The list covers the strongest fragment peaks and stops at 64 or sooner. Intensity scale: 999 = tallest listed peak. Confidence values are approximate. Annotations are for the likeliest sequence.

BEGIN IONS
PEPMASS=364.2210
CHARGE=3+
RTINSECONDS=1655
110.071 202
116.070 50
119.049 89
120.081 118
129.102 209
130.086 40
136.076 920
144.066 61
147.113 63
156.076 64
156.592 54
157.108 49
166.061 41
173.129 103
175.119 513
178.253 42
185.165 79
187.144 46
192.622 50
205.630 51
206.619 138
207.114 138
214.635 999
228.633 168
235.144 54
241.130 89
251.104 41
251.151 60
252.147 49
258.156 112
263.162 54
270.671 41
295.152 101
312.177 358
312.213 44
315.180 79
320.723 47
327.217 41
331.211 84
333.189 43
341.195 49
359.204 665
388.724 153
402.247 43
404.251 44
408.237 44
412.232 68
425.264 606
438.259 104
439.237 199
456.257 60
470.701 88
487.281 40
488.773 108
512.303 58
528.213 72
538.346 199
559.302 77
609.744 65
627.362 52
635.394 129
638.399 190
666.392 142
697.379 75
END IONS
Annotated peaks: 175.119: y(1), 312.177: y(2), 156.592: y(2)²⁺, 425.264: y(3), 538.346: y(4), 635.394: y(5), 258.156: b(2), 359.204: b(3), 456.257: b(4), 228.633: b(4)²⁺, 666.392: b(6), 157.108: y(1)-H2O, 295.152: y(2)-NH3, 408.237: y(3)-NH3, 241.130: b(2)-NH3, 341.195: b(3)-H2O, 331.211: a(3), 638.399: a(6), 251.151: IH internal, 110.071: imm H
Proposed sequence: TRTPPIIHR
Assignment confidence: 99%
Modified residues: none
Precursor mass error: +0.4 ppm
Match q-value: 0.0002
Measured neutral mass: 1089.641 Da

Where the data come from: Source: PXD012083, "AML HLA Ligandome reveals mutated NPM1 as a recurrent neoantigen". Source species: Homo sapiens. Was there a digestion step? No, the peptides were measured without protease treatment. Fragmentation | HCD.